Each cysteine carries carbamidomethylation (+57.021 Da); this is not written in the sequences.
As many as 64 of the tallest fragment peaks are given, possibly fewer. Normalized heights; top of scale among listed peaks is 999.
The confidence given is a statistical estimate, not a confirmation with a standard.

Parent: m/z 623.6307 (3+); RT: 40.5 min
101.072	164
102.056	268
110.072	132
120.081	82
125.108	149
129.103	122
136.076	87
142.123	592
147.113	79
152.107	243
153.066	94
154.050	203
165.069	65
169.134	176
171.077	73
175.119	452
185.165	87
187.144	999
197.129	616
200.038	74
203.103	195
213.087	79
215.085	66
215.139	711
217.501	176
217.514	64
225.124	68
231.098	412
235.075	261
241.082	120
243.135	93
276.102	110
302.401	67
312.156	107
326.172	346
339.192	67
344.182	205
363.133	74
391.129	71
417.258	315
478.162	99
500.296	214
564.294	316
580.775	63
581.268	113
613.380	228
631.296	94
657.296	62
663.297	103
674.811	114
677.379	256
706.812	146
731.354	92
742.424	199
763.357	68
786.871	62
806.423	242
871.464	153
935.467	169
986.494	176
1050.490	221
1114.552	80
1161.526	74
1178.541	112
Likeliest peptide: LTELSM[Oxidation]QDEELM[Oxidation]K[GG]R
P(correct): 99%
Chemical formula: C75H129N21O30S2
Mass error: +2.5 ppm
Share of listed intensity explained: 75%
Protein's organism: Homo sapiens
Order taken from the database: L1-T2
Annotation: 187.14 is a2+, 215.14 is b2+, 197.13 is b2-H2O+, 175.12 is y1+, 231.10 is int. TE, 326.17 is b3-H2O+, 564.29 is y3+, 417.26 is y2+, 102.06 is Imm-E, 235.08 is int. SM[Oxidation], 677.38 is y4+, 806.42 is y5+, 613.38 is y4-CH4SO+, 1050.49 is y7+, 500.30 is y3-CH4SO+, 344.18 is b3+, 742.42 is y5-CH4SO+, 203.10 is int. TE-CO, 986.49 is y7-CH4SO+, 935.47 is y6+, 101.07 is Imm-Q, 871.46 is y6-CH4SO+, 706.81 is y10++, 674.81 is y10-CH4SO++, 581.27 is y8-NH3++, 1178.54 is y8+, 276.10 is int. M[Oxidation]Q, 663.30 is y9++, 478.16 is int. SM[Oxidation]QD, 631.30 is y9-CH4SO++, 243.14 is int. EL, 731.35 is y11-CH4SO++, 1114.55 is y8-CH4SO+, 213.09 is int. TE-H2O, 363.13 is int. SM[Oxidation]Q, 1161.53 is y8-NH3+, 391.13 is int. M[Oxidation]QD, 225.12 is int. EL-H2O, 763.36 is y11++, 339.19 is y4++, 580.78 is y8-H2O++

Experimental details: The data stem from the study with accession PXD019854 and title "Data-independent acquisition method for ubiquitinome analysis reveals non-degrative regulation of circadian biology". The sample comes from Homo sapiens. Lysis in SDC buffer, reduction/alkylation, trypsin/LysC digestion; basic reversed-phase fractionation into 96 fractions concatenated into pools; K-ε-GG antibody diGly enrichment; nanoLC (50 cm C18) on Q Exactive HF-X, DDA Top12 HCD for library. Sample details: strain: U2OS; material: cells; treatment: MG132 (proteasome inhibitor); dose: 10 µM; time: 4 h; medium: DMEM with 10% fetal bovine serum; extract: diGly (K-ε-GG) antibody enrichment; fraction: pool P2. Digestion of the proteins employed trypsin. The data were collected using HCD fragmentation.